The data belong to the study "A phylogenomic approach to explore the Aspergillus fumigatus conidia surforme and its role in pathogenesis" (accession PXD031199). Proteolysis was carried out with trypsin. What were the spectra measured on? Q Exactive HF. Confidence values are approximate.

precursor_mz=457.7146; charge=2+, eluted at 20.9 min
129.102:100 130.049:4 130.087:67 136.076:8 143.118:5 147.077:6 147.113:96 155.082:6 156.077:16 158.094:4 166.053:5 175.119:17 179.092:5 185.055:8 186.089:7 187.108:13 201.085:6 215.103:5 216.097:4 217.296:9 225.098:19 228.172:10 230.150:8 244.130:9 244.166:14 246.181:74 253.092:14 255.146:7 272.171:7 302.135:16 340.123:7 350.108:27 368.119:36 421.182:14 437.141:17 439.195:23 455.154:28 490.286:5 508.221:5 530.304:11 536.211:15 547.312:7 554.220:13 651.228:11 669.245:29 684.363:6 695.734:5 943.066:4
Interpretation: DDHSVDVK (very high)
Modifications: none
Molecular formula: C37H59N11O16
Monoisotopic mass: 913.4141 Da
Error: +0.6 ppm
Residues the ladder does not order: none
Peak labels: 147.113 (y1); 246.181 (y2); 547.312 (y5); 684.363 (y6); 368.119 (b3); 455.154 (b4); 554.220 (b5); 669.245 (b6); 129.102 (y1-H2O); 130.087 (y1-NH3); 228.172 (y2-H2O); 350.108 (b3-H2O); 437.141 (b4-H2O); 536.211 (b5-H2O); 651.228 (b6-H2O); 340.123 (a3); 187.108 (internal SV); 215.103 (internal VD); 225.098 (internal HS); 253.092 (internal DH); 302.135 (internal SVD); 439.195 (internal DHSV)